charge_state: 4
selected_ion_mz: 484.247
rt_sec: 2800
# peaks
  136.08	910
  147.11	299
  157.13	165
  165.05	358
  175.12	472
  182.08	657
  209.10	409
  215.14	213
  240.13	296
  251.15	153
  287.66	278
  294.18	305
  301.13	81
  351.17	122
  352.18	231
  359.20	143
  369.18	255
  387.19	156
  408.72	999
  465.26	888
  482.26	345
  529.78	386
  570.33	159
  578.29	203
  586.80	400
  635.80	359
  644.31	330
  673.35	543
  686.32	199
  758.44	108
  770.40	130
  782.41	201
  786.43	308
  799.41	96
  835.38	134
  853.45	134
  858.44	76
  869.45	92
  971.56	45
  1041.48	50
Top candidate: EKEIFDNELLEERNR
Match confidence: firm
PTMs: none
Chemical formula: C82H132N24O30
Cleavages seen: 9 of 14
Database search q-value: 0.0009
Source protein: PWWP domain-containing DNA repair factor 3A (Pwwp3a, Q6DID5)
Residues: 665-679
Taxon: Mus musculus
Measured neutral mass: 1932.959 Da
Residues the ladder does not order: E1-E3, I4-F5, E12-N14
Matched peaks: y1 (175.12) | b2-H2O (240.13) | y4++ (287.66) | y5++ (352.18) | b3-H2O (369.18) | b3 (387.19) | y6++ (408.72) | y7++ (465.26) | b4-H2O (482.26) | y8++ (529.78) | y9-NH3++ (578.29) | y9++ (586.80) | y10-NH3++ (635.80) | y10++ (644.31) | y5-NH3 (686.32) | y6-NH3 (799.41)

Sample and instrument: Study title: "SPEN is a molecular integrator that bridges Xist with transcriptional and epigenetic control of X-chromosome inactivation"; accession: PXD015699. The analysed material came from Mus musculus. Sample details: material: nuclear extract; extract: GFP-trap immunoprecipitate. Digested with trypsin. Instrument and fragmentation method: Q Exactive HF-X, HCD.